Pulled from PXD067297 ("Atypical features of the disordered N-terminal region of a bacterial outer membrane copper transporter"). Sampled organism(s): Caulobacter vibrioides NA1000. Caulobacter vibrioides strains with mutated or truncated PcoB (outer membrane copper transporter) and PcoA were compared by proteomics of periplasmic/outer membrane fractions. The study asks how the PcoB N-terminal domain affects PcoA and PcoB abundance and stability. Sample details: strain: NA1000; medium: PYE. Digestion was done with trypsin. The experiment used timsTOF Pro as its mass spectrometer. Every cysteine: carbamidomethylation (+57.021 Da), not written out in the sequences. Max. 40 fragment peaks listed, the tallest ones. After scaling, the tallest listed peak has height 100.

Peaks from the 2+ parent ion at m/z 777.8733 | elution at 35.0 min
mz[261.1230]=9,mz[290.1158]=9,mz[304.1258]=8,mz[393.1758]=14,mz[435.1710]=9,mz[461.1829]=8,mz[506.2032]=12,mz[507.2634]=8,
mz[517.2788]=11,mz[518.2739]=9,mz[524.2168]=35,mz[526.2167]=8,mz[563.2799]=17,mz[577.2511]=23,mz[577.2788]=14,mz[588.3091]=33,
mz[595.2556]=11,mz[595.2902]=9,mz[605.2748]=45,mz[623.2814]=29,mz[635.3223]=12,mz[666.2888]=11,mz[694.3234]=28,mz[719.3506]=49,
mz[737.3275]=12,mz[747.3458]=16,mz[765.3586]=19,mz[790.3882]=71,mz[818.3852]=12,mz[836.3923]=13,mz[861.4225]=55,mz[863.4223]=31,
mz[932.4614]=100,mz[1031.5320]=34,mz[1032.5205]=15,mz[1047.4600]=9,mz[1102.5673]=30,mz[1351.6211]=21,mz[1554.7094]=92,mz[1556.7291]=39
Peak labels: 588.3091 is y6+, 719.3506 is y7+, 790.3882 is y8+, 861.4225 is y9+, 932.4614 is y10+, 1031.5320 is y11+, 1102.5673 is y12+, 290.1158 is b3+, 524.2168 is b5+, 623.2814 is b6+, 694.3234 is b7+, 765.3586 is b8+, 836.3923 is b9+, 507.2634 is y11-H2O++, 435.1710 is b4-H2O+, 506.2032 is b5-H2O+, 605.2748 is b6-H2O+, 747.3458 is b8-H2O+, 818.3852 is b9-H2O+, 595.2902 is a6+, 393.1758 is internal-GTYA
Likeliest peptide: MGTYAVAAAMAGGEVR
Posterior probability: 99%
Mods: none
Calculated mass: 1553.7330 Da
From protein: UDP-N-acetylglucosamine 1-carboxyvinyltransferase (murA, B8GZB1)
Precursor neutral mass: 1553.732 Da
Cleavage: one end was not made by the enzyme
Order not shown by the fragments: M1-T3, A11-R16